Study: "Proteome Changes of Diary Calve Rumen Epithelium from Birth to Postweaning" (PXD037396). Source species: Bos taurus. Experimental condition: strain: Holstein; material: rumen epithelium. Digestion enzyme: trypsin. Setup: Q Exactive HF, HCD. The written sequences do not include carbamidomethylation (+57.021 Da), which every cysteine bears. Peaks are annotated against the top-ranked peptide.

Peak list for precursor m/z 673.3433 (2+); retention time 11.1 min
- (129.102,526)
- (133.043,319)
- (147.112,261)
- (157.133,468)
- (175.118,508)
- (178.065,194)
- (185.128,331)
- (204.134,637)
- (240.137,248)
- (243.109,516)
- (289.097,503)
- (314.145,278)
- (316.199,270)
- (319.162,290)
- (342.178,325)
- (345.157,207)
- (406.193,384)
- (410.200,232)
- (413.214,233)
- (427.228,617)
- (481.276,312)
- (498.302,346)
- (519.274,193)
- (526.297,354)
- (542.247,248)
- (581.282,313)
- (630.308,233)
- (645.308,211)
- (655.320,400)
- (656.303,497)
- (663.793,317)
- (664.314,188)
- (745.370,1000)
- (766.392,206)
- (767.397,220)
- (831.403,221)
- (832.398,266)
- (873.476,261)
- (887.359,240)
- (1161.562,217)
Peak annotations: y1 147.11 | y2 204.13 | y3 319.16 | y4 406.19 | y5 519.27 | y7 745.37 | y8 873.48 | y10 1161.56 | y10++ 581.28 | b2 185.13 | b3 345.16 | y1-H2O 129.10 | y6-H2O 630.31 | a2 157.13 | int. PEISN[Deamidated] 542.25 | immonium C(cam) 133.04
Candidates:
  ALCQKPEISN[Deamidated]GK (99%)
PTMs: deamidation on N10
Chemical formula: C56H96N16O20S
Organism: Bos taurus
Order not fixed by the main ion series: A1-L2, P6-E7